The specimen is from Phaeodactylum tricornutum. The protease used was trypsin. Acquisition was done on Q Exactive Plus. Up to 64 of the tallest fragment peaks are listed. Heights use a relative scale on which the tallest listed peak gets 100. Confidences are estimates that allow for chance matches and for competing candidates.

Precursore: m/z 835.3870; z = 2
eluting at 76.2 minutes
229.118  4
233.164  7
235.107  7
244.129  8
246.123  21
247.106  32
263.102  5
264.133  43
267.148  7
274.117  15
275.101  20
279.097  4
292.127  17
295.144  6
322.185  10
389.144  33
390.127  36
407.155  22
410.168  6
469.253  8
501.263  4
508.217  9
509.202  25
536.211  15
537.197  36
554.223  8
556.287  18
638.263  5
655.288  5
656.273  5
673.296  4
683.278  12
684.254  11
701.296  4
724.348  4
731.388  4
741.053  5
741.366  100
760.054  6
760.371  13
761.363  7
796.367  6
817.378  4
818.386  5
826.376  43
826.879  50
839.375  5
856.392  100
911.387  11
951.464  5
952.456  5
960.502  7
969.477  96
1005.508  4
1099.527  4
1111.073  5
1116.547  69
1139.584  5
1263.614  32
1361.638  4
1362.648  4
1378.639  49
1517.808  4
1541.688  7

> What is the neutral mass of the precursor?
Mass (neutral) 1668.759 Da, computed as (m/z − 1.00728) × 2.

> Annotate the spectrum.
y2 = 322.185, y3 = 469.253, y4 = 556.287, y6 = 741.366, y7 = 856.392, y8 = 969.477, y9 = 1116.547, y10 = 1263.614, y11 = 1378.639, b2 = 292.127, b3 = 407.155, b4 = 554.223, b5 = 701.296, y8-H2O = 951.464, y8-NH3 = 952.456, y9-NH3 = 1099.527, b2-H2O = 274.117, b2-NH3 = 275.101, b3-H2O = 389.144, b3-NH3 = 390.127, b4-H2O = 536.211, b4-NH3 = 537.197, b5-H2O = 683.278, b6-H2O = 796.367, b7-H2O = 911.387, a2 = 264.133, a5 = 673.296, prec-H2O^2 = 826.376, prec-NH3^2 = 826.879, int. ID = 229.118, int. SF = 235.107, int. DF = 263.102, int. FF-CO = 267.148, int. YD = 279.097, int. FF = 295.144, int. DFF = 410.168

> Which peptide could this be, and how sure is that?
QYDFFIDGQSFFR, 0.99

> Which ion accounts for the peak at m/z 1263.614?
The ion y10 gives the peak at m/z 1263.614; it corresponds to the last 10 residues (FFIDGQSFFR), charge 1+.

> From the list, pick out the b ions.
b2, b3, b4 and b5.

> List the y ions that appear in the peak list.
y2, y3, y4, y6, y7, y8, y9, y10 and y11.